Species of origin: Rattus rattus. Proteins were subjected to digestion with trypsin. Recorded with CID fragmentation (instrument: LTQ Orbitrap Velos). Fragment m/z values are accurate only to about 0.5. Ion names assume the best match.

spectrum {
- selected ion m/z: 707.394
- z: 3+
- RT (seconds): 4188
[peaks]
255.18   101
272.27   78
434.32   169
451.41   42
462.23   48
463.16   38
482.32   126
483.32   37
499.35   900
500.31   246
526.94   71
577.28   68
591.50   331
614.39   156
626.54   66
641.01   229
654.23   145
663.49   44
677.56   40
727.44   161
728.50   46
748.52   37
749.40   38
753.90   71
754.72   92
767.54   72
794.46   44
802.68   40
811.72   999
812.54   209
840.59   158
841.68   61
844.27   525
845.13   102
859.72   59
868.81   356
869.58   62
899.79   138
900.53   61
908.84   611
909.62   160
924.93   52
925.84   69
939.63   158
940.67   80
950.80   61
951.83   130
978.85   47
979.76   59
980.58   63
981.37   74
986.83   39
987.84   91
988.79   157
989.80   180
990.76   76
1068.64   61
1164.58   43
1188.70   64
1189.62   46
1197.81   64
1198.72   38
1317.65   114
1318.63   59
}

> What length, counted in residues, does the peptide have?
15 residues.

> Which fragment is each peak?
ion	m/z
y(2) +PR	272.27
y(4) +NI	499.35
y(5) +D	614.39
y(6) +L	727.44
y(7) +L	840.59
y(8) +V	939.63
y(9) +E	1068.64
y(10) +E	1197.81
y(11)²⁺ +R	677.56
y(14)²⁺ +GYL	844.27
b(1) +[iTRAQ8plex]-E	434.32
b(4) +GYL	767.54
b(7)²⁺ +REE	591.50
b(8)²⁺ +V	641.01
b(10)²⁺ +LL	753.90
b(11)²⁺ +D	811.72
b(12)²⁺ +N	868.81
y(2)-NH3	255.18
y(4)-NH3	482.32
b(4)-H2O	749.40
y(4)-NH3 M+1	483.32
y(4) M+1	500.31
y(6) M+1	728.50
y(7) M+1	841.68
y(8) M+1	940.67
y(10) M+1	1198.72

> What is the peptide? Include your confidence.
  [iTRAQ8plex]-EGYLREEVLLDNIPR	firm